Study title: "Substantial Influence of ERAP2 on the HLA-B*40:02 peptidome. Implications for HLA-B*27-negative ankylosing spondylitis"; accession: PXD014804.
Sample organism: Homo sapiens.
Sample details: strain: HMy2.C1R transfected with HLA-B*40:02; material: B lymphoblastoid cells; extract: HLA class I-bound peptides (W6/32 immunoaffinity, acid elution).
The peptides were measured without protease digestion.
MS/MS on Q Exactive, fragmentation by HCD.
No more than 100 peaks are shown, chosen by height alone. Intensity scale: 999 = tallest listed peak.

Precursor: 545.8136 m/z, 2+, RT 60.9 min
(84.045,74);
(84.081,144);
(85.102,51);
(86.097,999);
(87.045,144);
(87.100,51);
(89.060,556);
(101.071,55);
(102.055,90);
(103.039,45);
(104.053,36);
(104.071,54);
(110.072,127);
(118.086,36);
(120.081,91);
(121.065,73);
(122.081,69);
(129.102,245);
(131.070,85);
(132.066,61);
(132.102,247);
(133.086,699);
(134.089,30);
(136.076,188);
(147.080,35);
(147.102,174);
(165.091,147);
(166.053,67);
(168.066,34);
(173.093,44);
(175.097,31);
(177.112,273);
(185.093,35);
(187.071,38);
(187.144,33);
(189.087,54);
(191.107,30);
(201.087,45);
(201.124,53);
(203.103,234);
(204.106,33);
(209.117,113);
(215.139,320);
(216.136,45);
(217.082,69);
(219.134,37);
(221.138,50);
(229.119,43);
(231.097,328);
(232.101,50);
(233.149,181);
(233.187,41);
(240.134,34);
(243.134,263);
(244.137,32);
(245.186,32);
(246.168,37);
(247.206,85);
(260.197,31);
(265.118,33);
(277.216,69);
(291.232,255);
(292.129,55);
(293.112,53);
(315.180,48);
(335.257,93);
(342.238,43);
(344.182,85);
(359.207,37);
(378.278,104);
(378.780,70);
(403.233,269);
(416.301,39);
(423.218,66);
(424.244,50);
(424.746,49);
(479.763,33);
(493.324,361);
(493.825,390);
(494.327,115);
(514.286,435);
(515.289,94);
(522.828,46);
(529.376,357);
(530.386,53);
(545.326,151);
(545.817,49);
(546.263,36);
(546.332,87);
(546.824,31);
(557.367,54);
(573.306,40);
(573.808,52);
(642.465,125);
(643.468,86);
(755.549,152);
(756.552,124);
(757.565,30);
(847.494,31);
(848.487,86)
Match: IEYQSKPLL - 85%
Mods: none
Molecular formula: C51H83N11O15
Calculated monoisotopic mass: 1089.6070 Da
Precursor mass error: +5.2 ppm
Matched intensity: 23%
Protein: Acyl-CoA (8-3)-desaturase (FADS1, O60427)
Species: Homo sapiens
Order not fixed by the main ion series: I1-E2, Y3-Q4, S5-K6
Fragment ions:
84.045 E-H2O immonium
84.081 K-NH3 immonium
86.097 L/I immonium
87.100 L/I immonium isotope
101.071 Q immonium
102.055 E immonium
132.102 y1
136.076 Y immonium
215.139 a2
243.134 b2
244.137 b2 isotope
245.186 y2
342.238 y3
557.367 y5
848.487 y7